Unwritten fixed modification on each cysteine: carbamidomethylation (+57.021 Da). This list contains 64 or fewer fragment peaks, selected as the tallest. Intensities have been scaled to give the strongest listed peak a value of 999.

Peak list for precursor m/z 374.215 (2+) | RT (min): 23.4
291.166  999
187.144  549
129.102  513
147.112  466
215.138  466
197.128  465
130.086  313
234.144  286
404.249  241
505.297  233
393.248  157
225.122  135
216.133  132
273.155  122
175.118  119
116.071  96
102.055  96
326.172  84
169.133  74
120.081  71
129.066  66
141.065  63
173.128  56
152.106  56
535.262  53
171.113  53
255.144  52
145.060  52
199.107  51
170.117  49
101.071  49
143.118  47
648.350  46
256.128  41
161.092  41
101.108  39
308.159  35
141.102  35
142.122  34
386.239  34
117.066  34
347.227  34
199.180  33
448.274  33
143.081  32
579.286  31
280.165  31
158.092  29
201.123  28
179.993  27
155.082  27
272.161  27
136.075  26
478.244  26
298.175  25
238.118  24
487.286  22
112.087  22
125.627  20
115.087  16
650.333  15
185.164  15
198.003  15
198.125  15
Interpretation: ELTLGSK, probability 50%; else ELTIGSK, probability 50%
Neutral mass: 746.415 Da
Ions assigned for the first candidate:
Imm-K 101.11
a1 102.06
int GS-CO 117.07
y1-H2O 129.10
y1-NH3 130.09
int LG-CO 143.12
int GS 145.06
y1 147.11
int LG 171.11
a2 215.14
y2-H2O 216.13
b2-H2O 225.12
y2 234.14
int TLG 272.16
y3-H2O 273.16
y3 291.17
b3-H2O 326.17
y4-H2O 386.24
y4 404.25
y5-H2O 487.29
y5 505.30

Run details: Organisms in this study: Mycobacterium tuberculosis and Homo sapiens. Sample conditions: extract: FASP tryptic digest. Proteolysis: trypsin. Note that the data were acquired on Q Exactive with HCD fragmentation.